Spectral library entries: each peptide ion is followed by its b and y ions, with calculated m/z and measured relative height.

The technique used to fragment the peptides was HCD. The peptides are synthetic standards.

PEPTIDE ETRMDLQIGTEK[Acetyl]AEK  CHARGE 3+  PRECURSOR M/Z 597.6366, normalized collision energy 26
peak 147.113 6 y1
peak 347.193 4 y3
peak 373.679 5 b6++
peak 374.198 2 y6++
peak 402.709 2 y7++
peak 437.708 23 b7++
peak 459.251 8 y8++
peak 494.250 4 b8++
peak 517.298 7 y4
peak 522.761 4 b9++
peak 633.266 15 b5
peak 646.341 9 y5
peak 746.350 30 b6
peak 747.388 20 y6
peak 780.906 2 y13++
peak 804.410 100 y7
peak 874.409 73 b7
peak 917.494 40 y8
peak 987.493 8 b8
peak 1044.514 2 b9

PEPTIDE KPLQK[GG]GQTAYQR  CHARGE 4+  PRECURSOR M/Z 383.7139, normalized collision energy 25
peak 175.119 10 y1
peak 226.155 11 b2
peak 233.624 5 y3++
peak 303.178 30 y2
peak 332.526 3 b8+++
peak 339.239 9 b3
peak 355.221 5 b5++
peak 383.732 5 b6++
peak 447.761 7 b7++
peak 466.241 100 y3
peak 498.285 11 b8++
peak 533.275 3 y8++
peak 533.804 3 b9++
peak 537.278 16 y4
peak 638.326 6 y5
peak 709.436 3 b5

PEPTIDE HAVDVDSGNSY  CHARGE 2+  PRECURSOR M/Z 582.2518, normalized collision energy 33
peak 182.081 100 y1
peak 209.103 58 b2
peak 269.113 94 y2
peak 308.172 19 b3
peak 319.151 4 b6++
peak 362.667 5 b7++
peak 423.199 37 b4
peak 491.715 16 b10++
peak 522.267 47 b5
peak 637.294 59 b6
peak 724.326 19 b7
peak 781.348 42 b8
peak 895.390 40 b9
peak 982.422 11 b10

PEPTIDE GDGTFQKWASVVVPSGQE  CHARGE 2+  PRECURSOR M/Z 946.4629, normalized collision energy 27
peak 276.119 2 y2
peak 333.140 3 y3
peak 420.173 2 y4
peak 517.225 100 y5
peak 616.294 17 y6
peak 638.820 1 b12++
peak 715.362 2 y7
peak 734.347 2 b7
peak 920.426 3 b8
peak 991.463 4 b9
peak 1078.495 2 b10
peak 1177.564 5 b11
peak 1276.632 9 b12
peak 1375.700 23 b13